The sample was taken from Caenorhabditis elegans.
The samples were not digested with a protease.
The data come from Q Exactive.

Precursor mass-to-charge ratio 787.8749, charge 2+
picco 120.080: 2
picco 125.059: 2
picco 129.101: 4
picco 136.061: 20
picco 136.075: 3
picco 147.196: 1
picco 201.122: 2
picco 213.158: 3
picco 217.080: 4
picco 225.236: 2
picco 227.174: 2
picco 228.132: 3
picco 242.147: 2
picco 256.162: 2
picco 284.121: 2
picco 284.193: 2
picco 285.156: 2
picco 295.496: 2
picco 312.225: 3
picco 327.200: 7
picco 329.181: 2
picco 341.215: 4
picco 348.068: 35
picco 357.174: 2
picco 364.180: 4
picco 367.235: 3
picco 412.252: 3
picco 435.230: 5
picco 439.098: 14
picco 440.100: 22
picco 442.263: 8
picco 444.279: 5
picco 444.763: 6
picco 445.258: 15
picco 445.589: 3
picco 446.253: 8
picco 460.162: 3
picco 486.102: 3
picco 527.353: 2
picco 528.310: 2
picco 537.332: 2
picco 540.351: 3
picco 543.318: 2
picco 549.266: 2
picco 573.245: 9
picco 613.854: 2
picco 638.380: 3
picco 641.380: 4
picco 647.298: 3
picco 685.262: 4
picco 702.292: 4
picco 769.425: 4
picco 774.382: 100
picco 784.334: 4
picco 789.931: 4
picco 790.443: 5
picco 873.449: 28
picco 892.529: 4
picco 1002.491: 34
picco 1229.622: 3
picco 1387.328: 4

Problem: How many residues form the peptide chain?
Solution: Length: 13 residues.

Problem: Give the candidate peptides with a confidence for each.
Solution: TDENLEVPQNPRY, 99%

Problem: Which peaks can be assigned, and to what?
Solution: 435.230 y3 +PRY, 774.382 y6 +PQN, 873.449 y7 +V, 1002.491 y8 +E, 1229.622 y10 +NL, 217.080 b2 +TD, 460.162 b4 +EN, 573.245 b5 +L, 702.292 b6 +E, 685.262 b6-NH3, 784.334 b7-NH3, 228.132 internal NL, 357.174 internal ENL, 136.075 immonium Y

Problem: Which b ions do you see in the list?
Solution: b2, b4, b5 and b6.

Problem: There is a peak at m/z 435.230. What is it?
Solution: The peak at m/z 435.230 belongs to y3, i.e. the last 3 residues (PRY), charge 1+.

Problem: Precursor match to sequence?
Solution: The m/z should be 787.8759 in theory, so the error is -1.3 ppm.

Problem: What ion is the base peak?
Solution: Ion: y6. m/z: 774.382. Corresponds to the last 6 residues (PQNPRY), charge 1+.